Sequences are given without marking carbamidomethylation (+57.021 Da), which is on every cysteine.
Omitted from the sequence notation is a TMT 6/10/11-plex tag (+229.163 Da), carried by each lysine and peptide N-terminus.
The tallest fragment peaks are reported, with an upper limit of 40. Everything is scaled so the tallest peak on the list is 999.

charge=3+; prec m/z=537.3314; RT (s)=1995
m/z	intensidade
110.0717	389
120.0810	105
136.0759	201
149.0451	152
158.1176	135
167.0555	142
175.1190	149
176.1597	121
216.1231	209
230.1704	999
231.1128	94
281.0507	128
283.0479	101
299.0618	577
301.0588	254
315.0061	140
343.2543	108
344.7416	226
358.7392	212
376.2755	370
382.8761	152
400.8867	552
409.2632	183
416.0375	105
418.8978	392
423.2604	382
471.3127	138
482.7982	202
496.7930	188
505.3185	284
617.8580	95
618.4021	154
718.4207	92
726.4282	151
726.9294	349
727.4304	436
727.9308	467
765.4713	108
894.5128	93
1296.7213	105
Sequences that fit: {"KEEFIEK": 0.99}
Modifications: only the fixed ones
Precursor mass error: +1.8 ppm
Share of listed intensity explained: 32%
Backbone bonds with an ion: 5 of 6
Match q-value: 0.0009
Taxon: Mus musculus
Measured neutral mass: 1608.972 Da
Order not shown by the fragments: K1-E2
Ions assigned: 120.0810 (F immonium), 230.1704 (whole tag), 358.7392 (b2²⁺), 376.2755 (y1), 423.2604 (b3²⁺), 496.7930 (b4²⁺), 505.3185 (y2), 617.8580 (b6²⁺), 618.4021 (y3), 765.4713 (y4), 894.5128 (y5)

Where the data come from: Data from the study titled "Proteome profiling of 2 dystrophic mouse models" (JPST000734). The analysed material came from Mus musculus. Experimental condition: strain: C57BL/6 background; material: tibialis anterior muscle; health: mixed: healthy and Duchenne muscular dystrophy models; multiplexed genotypes: wild type, mdx, mdx52 (3 mice each); fraction: IEF fraction 72. The proteins underwent trypsin digestion. Instrument: Q Exactive (fragmentation by HCD).